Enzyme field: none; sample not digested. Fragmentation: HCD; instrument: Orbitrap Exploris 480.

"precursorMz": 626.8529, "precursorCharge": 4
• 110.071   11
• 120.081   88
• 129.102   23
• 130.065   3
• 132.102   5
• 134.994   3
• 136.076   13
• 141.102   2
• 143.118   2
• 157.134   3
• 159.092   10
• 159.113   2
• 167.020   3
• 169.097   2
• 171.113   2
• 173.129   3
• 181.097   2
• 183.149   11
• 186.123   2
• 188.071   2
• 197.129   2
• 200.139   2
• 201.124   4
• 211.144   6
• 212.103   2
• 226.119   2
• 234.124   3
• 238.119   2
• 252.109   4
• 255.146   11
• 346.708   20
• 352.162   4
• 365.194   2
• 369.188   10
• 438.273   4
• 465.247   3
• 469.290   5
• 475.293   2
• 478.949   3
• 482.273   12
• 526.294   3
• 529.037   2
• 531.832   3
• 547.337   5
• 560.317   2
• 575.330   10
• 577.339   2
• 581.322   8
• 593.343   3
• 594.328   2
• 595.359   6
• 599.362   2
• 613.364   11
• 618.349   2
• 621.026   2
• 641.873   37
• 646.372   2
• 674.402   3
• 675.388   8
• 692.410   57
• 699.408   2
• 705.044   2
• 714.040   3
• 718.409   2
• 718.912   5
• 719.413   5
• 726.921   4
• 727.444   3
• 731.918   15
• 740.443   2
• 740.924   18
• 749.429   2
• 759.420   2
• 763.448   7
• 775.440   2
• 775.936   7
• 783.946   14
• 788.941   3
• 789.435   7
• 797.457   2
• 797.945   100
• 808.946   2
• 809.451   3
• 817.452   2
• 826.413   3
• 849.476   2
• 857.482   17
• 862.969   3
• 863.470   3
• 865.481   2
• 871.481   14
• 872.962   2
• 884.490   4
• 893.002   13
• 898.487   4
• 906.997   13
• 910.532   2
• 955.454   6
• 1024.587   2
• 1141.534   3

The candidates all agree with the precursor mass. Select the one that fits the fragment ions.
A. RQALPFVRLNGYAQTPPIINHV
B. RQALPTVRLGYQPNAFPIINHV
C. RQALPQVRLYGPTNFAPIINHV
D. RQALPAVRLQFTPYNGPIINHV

Candidate C.

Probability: 99%
Ions assigned:
| m/z | ion |
|---|---|
| 797.945 | b14++ |
| 120.081 | Imm-F |
| 692.410 | y6+ |
| 641.873 | b11++ |
| 346.708 | y6++ |
| 740.924 | b13++ |
| 731.918 | b13-H2O++ |
| 871.481 | b15++ |
| 136.076 | Imm-Y |
| 906.997 | b16++ |
| 482.273 | y4+ |
| 110.071 | Imm-H |
| 255.146 | y2+ |
| 183.149 | internal LP-CO |
| 613.364 | b10++ |
| 369.188 | y3+ |
| 575.330 | internal PIINH |
| 581.322 | b15+++ |
| 675.388 | y6-NH3+ |
| 763.448 | y7+ |
| 789.435 | b14-NH3++ |
| 595.359 | y5+ |
| 211.144 | internal LP |
| 469.290 | b4+ |
| 438.273 | internal LPQV |
| 352.162 | y3-NH3+ |
| 252.109 | internal NH |
| 898.487 | b16-NH3++ |
| 863.470 | b15-NH3++ iso1 |
| 788.941 | b14-H2O++ |
| 465.247 | y4-NH3+ |
| 862.969 | b15-NH3++ |
| 531.832 | b9++ |
| 365.194 | internal INH |
| 141.102 | internal AP-CO |
| 475.293 | b8++ |
| 169.097 | internal AP |
| 226.119 | internal PQ |